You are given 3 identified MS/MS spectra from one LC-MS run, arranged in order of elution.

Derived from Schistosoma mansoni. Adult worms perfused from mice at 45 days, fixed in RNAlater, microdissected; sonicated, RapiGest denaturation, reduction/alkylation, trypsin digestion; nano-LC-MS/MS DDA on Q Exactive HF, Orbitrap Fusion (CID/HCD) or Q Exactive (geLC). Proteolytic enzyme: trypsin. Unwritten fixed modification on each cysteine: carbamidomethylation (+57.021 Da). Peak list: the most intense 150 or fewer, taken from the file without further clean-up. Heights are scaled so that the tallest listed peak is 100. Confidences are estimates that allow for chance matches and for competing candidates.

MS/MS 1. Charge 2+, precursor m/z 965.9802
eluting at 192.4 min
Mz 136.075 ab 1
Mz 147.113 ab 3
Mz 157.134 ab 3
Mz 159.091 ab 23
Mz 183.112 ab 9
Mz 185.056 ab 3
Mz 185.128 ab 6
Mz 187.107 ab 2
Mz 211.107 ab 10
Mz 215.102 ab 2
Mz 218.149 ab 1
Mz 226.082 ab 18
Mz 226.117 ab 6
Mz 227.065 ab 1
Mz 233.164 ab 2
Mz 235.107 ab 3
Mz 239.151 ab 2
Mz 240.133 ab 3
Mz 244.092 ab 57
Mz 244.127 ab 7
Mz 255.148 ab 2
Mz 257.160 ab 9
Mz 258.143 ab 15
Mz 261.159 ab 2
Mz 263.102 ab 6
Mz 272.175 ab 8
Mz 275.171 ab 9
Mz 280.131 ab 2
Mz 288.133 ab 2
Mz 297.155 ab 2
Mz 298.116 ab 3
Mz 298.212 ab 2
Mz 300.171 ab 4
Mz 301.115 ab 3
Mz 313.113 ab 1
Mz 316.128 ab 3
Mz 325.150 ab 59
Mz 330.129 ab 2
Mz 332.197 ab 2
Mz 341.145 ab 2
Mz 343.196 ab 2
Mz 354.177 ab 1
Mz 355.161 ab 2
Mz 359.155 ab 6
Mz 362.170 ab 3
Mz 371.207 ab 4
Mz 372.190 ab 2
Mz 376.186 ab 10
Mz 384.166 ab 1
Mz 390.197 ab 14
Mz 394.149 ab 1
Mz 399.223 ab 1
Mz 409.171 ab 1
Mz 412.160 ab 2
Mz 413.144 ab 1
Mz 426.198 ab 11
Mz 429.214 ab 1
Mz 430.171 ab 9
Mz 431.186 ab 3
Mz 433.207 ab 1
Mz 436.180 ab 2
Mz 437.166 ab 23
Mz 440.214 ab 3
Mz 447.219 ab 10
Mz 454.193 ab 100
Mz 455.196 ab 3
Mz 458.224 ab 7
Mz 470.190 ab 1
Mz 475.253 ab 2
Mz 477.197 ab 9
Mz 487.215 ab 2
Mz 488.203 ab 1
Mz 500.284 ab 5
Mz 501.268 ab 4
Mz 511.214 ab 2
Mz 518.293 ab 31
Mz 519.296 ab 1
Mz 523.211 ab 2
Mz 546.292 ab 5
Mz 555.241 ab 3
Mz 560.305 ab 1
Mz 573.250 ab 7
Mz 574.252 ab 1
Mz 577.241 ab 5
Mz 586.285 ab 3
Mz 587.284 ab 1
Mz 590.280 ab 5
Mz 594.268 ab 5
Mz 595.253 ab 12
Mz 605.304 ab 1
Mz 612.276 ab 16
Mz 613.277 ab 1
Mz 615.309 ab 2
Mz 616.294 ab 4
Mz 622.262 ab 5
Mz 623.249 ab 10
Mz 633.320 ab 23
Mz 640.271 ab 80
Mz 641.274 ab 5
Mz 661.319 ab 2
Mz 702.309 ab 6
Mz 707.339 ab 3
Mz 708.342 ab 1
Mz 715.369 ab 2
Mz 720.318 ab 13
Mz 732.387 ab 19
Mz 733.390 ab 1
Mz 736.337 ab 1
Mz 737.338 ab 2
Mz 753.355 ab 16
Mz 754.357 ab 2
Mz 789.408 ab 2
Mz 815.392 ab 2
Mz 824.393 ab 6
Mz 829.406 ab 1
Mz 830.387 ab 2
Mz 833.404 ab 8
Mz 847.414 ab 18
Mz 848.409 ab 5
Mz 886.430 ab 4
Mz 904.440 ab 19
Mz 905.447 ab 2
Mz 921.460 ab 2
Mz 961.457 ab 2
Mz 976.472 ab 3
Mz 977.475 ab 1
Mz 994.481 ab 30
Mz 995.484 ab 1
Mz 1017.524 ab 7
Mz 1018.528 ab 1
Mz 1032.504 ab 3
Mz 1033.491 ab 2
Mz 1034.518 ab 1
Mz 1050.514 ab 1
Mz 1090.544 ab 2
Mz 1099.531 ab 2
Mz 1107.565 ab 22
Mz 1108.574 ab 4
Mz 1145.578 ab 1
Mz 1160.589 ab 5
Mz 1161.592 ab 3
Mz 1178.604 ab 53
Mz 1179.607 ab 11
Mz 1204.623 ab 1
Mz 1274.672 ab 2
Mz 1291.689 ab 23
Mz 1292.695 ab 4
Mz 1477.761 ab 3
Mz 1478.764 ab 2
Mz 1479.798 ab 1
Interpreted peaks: 147.113 = y1+ +K, 275.171 = y2+ +Q, 390.197 = y3+ +D, 518.293 = y4+ +K, 633.320 = y5+ +D, 732.387 = y6+ +V, 847.414 = y7+ +D, 994.481 = y8+ +F, 1107.565 = y9+ +L, 1178.604 = y10+ +A, 1291.689 = y11+ +I, 1477.761 = y12+ +W, 211.107 = b2+ +(-17.03)-QV, 325.150 = b3+ +N, 454.193 = b4+ +E, 640.271 = b5+ +W, 753.355 = b6+ +I, 824.393 = b7+ +A, 257.160 = y2-H2O+, 258.143 = y2-NH3+, 372.190 = y3-H2O+, 500.284 = y4-H2O+, 501.268 = y4-NH3+, 615.309 = y5-H2O+, 616.294 = y5-NH3+, 829.406 = y7-H2O+, 830.387 = y7-NH3+, 976.472 = y8-H2O+, 1090.544 = y9-NH3+, 1160.589 = y10-H2O+, 436.180 = b4-H2O+, 437.166 = b4-NH3+, 622.262 = b5-H2O+, 623.249 = b5-NH3+, 183.112 = a2+, 297.155 = a3+, 426.198 = a4+, 612.276 = a5+, 157.134 = internal IA-CO, 185.128 = internal IA, 187.107 = internal DV-CO, 215.102 = internal DV, 226.082 = internal NE-H2O, 233.164 = internal LF-CO, 235.107 = internal FD-CO, 244.092 = internal NE, 244.127 = internal DK, 261.159 = internal LF, 263.102 = internal FD, 272.175 = internal WI-CO, 288.133 = internal EW-CO, 298.116 = internal EW-H2O, 298.212 = internal IAL, 300.171 = internal WI, 316.128 = internal EW, 330.129 = internal DVD, 332.197 = internal ALF, 343.196 = internal VDK, 359.155 = internal DKD, 362.170 = internal FDV, 371.207 = internal WIA, 376.186 = internal LFD, 412.160 = internal NEW-H2O, 429.214 = internal EWI, 430.171 = internal NEW, 458.224 = internal DVDK, 475.253 = internal LFDV, 477.197 = internal FDVD, 487.215 = internal DKDQ, 159.091 = imm. W, 455.196 = b4+ iso1, 519.296 = y4+ iso1, 613.277 = a5+ iso1, 641.274 = b5+ iso1, 733.390 = y6+ iso1, 754.357 = b6+ iso1, 977.475 = y8-H2O+ iso1, 995.484 = y8+ iso1, 1108.574 = y9+ iso1, 1161.592 = y10-H2O+ iso1, 1179.607 = y10+ iso1, 1292.695 = y11+ iso1, 1478.764 = y12+ iso1
Peptide: (-17.03)-QVNEWIALFDVDKDQK
Match probability: 99%
Mass error: -0.7 ppm | Matched intensity: 81% | Cleavages seen: 14 of 15

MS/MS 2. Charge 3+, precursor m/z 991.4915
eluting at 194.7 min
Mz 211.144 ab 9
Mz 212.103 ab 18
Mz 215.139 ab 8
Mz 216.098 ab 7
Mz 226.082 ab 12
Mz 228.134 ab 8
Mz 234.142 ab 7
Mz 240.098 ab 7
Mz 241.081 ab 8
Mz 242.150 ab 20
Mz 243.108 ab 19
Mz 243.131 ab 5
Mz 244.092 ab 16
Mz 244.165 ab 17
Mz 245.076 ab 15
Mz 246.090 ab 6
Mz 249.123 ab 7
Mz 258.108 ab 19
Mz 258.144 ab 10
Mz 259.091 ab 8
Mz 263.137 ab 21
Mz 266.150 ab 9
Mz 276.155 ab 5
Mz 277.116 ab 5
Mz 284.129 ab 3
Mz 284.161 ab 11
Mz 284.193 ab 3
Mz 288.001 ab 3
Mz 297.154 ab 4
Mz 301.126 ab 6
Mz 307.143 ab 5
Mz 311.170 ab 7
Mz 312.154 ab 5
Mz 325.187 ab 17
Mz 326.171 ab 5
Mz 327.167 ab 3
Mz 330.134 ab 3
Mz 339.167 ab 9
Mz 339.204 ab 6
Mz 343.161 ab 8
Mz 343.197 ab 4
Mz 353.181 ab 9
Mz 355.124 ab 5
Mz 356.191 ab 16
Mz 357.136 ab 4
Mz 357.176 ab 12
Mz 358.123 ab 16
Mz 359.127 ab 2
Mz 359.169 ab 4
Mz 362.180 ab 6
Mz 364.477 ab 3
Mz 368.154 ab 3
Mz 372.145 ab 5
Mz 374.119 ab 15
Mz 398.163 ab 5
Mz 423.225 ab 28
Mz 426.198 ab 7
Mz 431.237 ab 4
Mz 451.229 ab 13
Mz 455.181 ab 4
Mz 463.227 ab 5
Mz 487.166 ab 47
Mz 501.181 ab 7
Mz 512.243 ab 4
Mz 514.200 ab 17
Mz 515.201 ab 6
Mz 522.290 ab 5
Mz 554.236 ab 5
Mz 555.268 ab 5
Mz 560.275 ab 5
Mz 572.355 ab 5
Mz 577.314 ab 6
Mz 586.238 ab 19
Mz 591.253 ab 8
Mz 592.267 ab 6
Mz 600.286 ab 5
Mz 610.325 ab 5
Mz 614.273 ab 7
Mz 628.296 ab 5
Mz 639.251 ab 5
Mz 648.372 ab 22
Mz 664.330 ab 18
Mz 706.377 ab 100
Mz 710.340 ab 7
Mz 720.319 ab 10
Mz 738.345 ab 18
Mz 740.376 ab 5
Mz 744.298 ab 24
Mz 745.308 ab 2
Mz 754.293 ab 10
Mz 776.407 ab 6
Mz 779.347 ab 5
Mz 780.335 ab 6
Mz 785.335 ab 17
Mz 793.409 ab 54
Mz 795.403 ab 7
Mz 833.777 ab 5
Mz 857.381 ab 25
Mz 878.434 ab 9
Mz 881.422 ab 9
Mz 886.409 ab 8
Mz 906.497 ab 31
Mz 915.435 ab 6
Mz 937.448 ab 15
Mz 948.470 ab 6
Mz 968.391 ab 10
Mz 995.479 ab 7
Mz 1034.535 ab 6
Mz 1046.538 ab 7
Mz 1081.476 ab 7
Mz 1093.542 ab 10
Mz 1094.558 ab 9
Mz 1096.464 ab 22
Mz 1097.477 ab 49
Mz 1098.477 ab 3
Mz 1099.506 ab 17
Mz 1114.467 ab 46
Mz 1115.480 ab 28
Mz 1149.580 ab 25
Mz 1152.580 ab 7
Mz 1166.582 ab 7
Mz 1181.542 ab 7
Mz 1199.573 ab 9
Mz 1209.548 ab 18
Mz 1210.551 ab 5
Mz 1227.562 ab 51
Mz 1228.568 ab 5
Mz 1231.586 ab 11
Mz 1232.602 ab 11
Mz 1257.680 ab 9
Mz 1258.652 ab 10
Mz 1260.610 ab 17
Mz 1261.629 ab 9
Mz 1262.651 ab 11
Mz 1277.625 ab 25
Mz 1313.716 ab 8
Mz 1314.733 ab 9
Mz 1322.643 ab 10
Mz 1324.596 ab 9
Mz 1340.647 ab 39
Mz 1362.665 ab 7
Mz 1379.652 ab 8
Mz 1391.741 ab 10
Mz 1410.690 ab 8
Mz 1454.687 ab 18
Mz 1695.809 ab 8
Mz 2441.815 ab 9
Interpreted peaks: 276.155 = y2+ +EK, 423.225 = y3+ +F, 522.290 = y4+ +V, 706.377 = y6+ +PS, 793.409 = y7+ +S, 906.497 = y8+ +L, 1034.535 = y9+ +Q, 1149.580 = y10+ +D, 1277.625 = y11+ +Q, 258.108 = b2+ +EQ, 738.345 = b6+, 1114.467 = b9+ +FND, 1227.562 = b10+ +I, 1340.647 = b11+ +I, 1454.687 = b12+ +N, 1695.809 = b14+ +QL, 258.144 = y2-H2O+, 1260.610 = y11-NH3+, 240.098 = b2-H2O+, 241.081 = b2-NH3+, 353.181 = b3-H2O+, 720.319 = b6-H2O+, 1096.464 = b9-H2O+, 1209.548 = b10-H2O+, 1322.643 = b11-H2O+, 343.197 = a3+, 1199.573 = a10+, 266.150 = internal PSV-H2O, 284.161 = internal PSV, 343.161 = internal NDI, 356.191 = internal INQ, 357.176 = internal LQD, 368.154 = internal TEH, 560.275 = internal PSVFE, 1115.480 = b9+ iso1, 1210.551 = b10-H2O+ iso1, 1228.568 = b10+ iso1
Peptide: EQITEHFNDIINQLQDQLSPSVFEK
Match probability: 99%
Mass error: -1.2 ppm | Matched intensity: 41% | Cleavages seen: 15 of 24

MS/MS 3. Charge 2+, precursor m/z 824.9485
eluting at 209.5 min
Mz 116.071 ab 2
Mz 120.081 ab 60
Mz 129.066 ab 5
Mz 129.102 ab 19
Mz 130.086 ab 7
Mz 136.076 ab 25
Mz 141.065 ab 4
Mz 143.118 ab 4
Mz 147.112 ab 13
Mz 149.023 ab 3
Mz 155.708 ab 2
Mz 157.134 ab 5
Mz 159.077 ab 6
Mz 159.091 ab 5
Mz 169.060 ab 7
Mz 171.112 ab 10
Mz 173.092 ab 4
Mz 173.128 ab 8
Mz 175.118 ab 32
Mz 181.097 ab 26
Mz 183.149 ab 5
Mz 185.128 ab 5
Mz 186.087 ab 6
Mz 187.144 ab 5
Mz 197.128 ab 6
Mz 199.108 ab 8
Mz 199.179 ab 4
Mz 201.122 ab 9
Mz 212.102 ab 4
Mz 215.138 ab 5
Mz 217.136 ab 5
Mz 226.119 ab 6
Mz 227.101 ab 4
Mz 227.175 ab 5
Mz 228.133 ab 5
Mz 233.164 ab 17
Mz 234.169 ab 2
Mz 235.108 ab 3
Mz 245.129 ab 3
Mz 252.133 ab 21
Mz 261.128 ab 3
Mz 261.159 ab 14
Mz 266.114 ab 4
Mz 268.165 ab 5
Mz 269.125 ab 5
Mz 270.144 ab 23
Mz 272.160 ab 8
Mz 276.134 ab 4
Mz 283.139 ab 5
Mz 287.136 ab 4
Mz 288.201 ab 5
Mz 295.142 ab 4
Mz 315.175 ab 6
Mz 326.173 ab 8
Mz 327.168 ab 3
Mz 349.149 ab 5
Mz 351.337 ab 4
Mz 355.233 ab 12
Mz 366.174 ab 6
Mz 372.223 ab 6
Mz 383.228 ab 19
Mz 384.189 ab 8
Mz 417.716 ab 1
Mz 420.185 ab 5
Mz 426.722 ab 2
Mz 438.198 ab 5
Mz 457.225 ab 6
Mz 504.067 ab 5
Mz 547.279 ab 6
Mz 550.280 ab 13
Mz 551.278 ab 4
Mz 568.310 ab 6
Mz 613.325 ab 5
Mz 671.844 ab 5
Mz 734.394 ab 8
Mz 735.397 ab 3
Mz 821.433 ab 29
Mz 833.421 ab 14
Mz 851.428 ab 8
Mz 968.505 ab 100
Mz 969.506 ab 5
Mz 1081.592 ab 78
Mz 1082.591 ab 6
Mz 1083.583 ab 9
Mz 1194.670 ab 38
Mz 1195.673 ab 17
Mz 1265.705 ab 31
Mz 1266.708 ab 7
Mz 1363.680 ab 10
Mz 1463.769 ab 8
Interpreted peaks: 175.118 = y1+ +R, 288.201 = y2+ +L, 550.280 = y4+ +MM, 734.394 = y6+ +AI, 821.433 = y7+ +S, 968.505 = y8+ +F, 1081.592 = y9+ +L, 1194.670 = y10+ +L, 1265.705 = y11+ +A, 186.087 = b2+ +AN, 283.139 = b3+ +P, 384.189 = b4+ +T, 568.310 = b6+ +AL, 169.060 = b2-NH3+, 266.114 = b3-NH3+, 366.174 = b4-H2O+, 438.198 = b5-NH3+, 141.065 = internal SA-H2O, 157.134 = internal AL-CO, 159.077 = internal SA, 171.112 = internal PT-CO, 173.092 = internal TA, 181.097 = internal PT-H2O, 185.128 = internal AL, 199.108 = internal PT, 199.179 = internal LL-CO, 212.102 = internal NP, 217.136 = internal IM-CO, 227.175 = internal LL, 233.164 = internal LF-CO, 235.108 = internal FS, 245.129 = internal IM, 252.133 = internal PTA-H2O, 261.159 = internal LF, 270.144 = internal PTA, 272.160 = internal SAI, 383.228 = internal PTAL, 120.081 = imm. F, 234.169 = internal LF-CO iso1, 735.397 = y6+ iso1, 969.506 = y8+ iso1, 1082.591 = y9+ iso1, 1195.673 = y10+ iso1, 1266.708 = y11+ iso1
Peptide: ANPTALLFSAIMMLR
Match probability: 99%
Mass error: -1.0 ppm | Matched intensity: 70% | Cleavages seen: 11 of 14